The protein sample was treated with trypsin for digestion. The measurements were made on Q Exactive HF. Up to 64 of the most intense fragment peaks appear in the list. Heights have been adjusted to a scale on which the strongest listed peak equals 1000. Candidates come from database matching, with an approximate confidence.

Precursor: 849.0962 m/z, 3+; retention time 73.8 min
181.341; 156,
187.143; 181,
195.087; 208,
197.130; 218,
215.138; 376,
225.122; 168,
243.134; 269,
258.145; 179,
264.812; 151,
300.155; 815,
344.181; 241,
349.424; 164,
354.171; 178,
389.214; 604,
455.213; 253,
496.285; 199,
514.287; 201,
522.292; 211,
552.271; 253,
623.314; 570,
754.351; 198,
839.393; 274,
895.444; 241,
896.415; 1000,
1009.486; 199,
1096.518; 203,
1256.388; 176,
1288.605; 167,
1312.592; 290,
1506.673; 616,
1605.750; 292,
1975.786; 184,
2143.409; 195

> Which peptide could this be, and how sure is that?
GIELETIIAVGHTDSIGTDAYNQK (99%)

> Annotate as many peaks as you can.
389.21: y_3
552.27: y_4
623.31: y_5
839.39: y_7
896.42: y_8
1009.49: y_9
1096.52: y_10
1312.59: y_12
1506.67: y_14
1605.75: y_15
895.44: y_17²⁺
300.16: b_3
258.15: y_2-NH3
187.14: internal TI-CO
195.09: internal GH
197.13: internal TI-H2O
215.14: internal TI
225.12: internal IE-H2O
243.13: internal IE
344.18: internal LET

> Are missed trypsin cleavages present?
Zero.